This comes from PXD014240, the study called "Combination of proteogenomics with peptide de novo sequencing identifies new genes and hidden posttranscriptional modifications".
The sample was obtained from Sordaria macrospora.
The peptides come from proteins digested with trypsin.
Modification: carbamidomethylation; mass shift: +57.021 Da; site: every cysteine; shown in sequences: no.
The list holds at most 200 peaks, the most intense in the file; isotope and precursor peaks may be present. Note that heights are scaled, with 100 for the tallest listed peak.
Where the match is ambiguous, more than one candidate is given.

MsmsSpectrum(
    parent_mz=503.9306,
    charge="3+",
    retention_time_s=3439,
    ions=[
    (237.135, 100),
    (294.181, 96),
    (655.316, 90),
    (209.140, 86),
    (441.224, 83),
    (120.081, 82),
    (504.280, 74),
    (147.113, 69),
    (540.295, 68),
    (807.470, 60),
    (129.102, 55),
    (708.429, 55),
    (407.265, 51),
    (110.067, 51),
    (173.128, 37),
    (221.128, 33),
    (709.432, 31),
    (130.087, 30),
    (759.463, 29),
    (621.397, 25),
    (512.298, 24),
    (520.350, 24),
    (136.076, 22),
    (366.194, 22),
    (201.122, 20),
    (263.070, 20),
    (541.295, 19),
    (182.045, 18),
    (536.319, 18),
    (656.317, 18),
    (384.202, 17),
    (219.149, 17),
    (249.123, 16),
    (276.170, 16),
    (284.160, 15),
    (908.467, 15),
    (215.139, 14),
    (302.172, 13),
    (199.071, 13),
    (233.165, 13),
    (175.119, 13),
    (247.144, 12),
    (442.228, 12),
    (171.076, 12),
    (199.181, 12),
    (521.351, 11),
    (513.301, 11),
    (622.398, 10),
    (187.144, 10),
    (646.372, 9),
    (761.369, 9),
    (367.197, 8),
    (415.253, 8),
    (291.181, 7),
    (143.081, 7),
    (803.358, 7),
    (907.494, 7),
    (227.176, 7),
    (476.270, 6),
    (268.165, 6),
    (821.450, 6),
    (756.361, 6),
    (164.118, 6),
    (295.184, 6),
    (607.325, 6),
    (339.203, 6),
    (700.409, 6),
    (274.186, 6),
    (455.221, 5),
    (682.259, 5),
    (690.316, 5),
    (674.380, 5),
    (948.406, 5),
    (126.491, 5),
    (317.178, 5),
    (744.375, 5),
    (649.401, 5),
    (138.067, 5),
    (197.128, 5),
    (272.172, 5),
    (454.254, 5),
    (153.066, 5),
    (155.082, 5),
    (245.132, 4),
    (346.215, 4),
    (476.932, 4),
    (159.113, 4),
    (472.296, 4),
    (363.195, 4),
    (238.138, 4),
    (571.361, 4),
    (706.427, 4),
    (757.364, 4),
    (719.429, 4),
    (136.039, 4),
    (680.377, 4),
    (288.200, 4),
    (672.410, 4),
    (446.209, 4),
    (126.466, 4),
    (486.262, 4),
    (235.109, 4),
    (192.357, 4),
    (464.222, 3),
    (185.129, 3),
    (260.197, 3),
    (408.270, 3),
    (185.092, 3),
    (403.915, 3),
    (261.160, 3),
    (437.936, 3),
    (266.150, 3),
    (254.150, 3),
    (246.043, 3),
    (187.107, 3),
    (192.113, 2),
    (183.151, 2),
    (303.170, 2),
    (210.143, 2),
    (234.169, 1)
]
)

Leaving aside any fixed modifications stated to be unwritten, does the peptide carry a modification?
Yes. Modification(s): oxidation on M7.

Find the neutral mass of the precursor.
1508.770 Da, found by subtracting 1.00728 from the m/z and multiplying the difference by 3.

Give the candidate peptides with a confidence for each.
HVFGVDM[+15.9949]STIIFK
Confidence: 99%

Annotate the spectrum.
237.135 b2 | 294.181 y2 | 655.316 b6 | 209.140 a2 | 441.224 b4 | 120.081 imm(F) | 147.113 y1 | 540.295 b5 | 129.102 y1-H2O | 708.429 y6 | 407.265 y3 | 110.067 b2-H2O^2 | 709.432 y6 iso1 | 130.087 y1-NH3 | 621.397 y5 | 512.298 a5 | 520.350 y4 | 366.194 b3-H2O | 263.070 int(DM[+15.9949]) | 541.295 b5 iso1 | 656.317 b6 iso1 | 384.202 b3 | 219.149 int(VF-CO) | 276.170 y2-H2O | 284.160 int(STI-H2O) | 215.139 int(TI) | 302.172 int(STI) | 233.165 int(IF-CO) | 247.144 int(VF) | 442.228 b4 iso1 | 199.181 int(II-CO) | 521.351 y4 iso1 | 513.301 a5 iso1 | 622.398 y5 iso1 | 187.144 int(TI-CO) | 367.197 b3-H2O iso1 | 415.253 int(STII) | 227.176 int(II) | 295.184 y2 iso1 | 197.128 int(TI-H2O) | 238.138 b2 iso1 | 408.270 y3 iso1 | 261.160 int(IF) | 210.143 a2 iso1 | 234.169 int(IF-CO) iso1

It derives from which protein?
type I protein arginine methyltransferase (SMACR_05186, A0A8S8ZTW4), residues 48 to 60.

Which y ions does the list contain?
y1, y2, y3, y4, y5 and y6.

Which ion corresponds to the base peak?
The signal at m/z 237.135 corresponds to b2, namely the first 2 residues (HV), charge 1+.